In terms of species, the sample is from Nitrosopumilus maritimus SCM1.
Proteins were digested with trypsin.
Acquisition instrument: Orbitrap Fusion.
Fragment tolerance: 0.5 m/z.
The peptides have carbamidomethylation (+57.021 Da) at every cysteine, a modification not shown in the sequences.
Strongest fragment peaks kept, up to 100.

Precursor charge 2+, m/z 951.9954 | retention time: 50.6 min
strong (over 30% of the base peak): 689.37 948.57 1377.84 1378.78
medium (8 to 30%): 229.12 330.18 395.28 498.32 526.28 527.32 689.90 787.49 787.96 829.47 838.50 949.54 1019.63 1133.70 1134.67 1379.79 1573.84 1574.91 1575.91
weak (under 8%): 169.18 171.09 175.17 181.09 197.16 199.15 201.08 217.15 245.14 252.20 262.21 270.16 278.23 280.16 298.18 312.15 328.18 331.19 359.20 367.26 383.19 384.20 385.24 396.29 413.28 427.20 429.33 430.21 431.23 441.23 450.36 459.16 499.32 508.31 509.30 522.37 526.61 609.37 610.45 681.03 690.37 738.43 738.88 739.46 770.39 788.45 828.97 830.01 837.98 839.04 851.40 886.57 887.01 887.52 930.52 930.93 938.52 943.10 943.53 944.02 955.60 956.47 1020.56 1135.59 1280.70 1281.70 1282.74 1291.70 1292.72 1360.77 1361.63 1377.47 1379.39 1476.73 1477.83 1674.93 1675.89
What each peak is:
| m/z | ion |
|---|---|
| 1378.78 | y(12) isotope |
| 1377.84 | y(12) |
| 948.57 | y(8) |
| 689.37 | y(12)^2 |
| 330.18 | b(3) |
| 526.28 | b(5) |
| 949.54 | y(8) isotope |
| 1573.84 | y(14) |
| 498.32 | a(5) |
| 1019.63 | y(9) |
| 1133.70 | y(10) |
| 229.12 | b(2) |
| 1134.67 | y(10) isotope |
| 787.49 | y(14)^2 |
| 1280.70 | y(11) |
| 1020.56 | y(9) isotope |
| 609.37 | y(5) |
| 1675.89 | y(15) isotope |
| 1674.93 | y(15) |
| 837.98 | y(15)^2 |
| 245.14 | y(2)-NH3 |
| 508.31 | b(5)-H2O |
| 312.15 | b(3)-H2O |
| 427.20 | b(4) |
| 1476.73 | y(13) |
| 1281.70 | y(11) isotope |
| 886.57 | y(16)^2 |
| 201.08 | a(2) |
| 175.17 | y(1) |
| 262.21 | y(2) |
| 943.10 | precursor-H2O^2 |
| 610.45 | y(5) isotope |
| 930.52 | y(8)-H2O |
| 1360.77 | y(12)-NH3 |
| 738.43 | y(6) |
| 955.60 | b(9) |
| 938.52 | b(9)-NH3 |
| 770.39 | b(7) |
| 522.37 | y(4) |
| 1361.63 | y(12)-NH3 isotope |
Assignment: MPTPVPFNAPIESFLSR
Match confidence: firm
Mods: none
Calculated mass: 1901.9710 Da
Intensity explained: 61%
Bonds covered: 14 of 16
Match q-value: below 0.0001
Protein: Large ribosomal subunit protein uL1 (rpl1, A9A579)
Residues: 129-145
Precursor neutral mass: 1901.976 Da